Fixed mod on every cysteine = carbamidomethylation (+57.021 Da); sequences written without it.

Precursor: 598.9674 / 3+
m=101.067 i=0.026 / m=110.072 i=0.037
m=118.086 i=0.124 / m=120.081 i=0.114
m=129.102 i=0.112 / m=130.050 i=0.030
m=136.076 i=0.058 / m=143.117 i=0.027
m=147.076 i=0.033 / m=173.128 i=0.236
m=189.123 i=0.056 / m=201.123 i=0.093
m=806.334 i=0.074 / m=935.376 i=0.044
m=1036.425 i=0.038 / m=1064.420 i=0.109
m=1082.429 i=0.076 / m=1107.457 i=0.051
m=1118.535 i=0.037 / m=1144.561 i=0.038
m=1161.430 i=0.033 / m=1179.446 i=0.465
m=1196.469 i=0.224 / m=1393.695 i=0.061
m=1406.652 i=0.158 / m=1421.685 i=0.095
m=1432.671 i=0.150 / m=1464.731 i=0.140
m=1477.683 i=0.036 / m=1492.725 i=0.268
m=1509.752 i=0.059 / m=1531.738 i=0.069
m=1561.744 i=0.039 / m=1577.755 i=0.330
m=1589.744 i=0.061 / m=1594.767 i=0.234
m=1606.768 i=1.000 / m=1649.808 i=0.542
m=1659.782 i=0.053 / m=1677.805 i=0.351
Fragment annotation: y1 at 118.086, y2 at 189.123, y14 at 1594.767, b2 at 201.123, b9 at 1118.535, b12 at 1421.685, b13 at 1492.725, b14 at 1606.768, b15 at 1677.805, y14-NH3 at 1577.755, b14-NH3 at 1589.744, b15-H2O at 1659.782, a2 at 173.128, a12 at 1393.695, a13 at 1464.731, a15 at 1649.808, immonium F at 120.081
Best candidate: TVFDRDNNRVGFANAV
Certainty: 90%
Modifications: none | Formula: C77H119N25O25 | Precursor error: -0.3 ppm | Bond coverage: 6 of 15 | Measured neutral mass: 1793.880 Da | Order not fixed by the main ion series: T1-V2, F3-R9, V10-F12

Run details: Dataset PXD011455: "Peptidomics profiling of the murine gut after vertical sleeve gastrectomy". The sample was taken from Mus musculus. Sample details: extract: 80% acetonitrile supernatant, HLB solid phase extraction, reduced and alkylated peptides. A protease was not used on the sample before the peptides were measured. The instrument used was Q Exactive.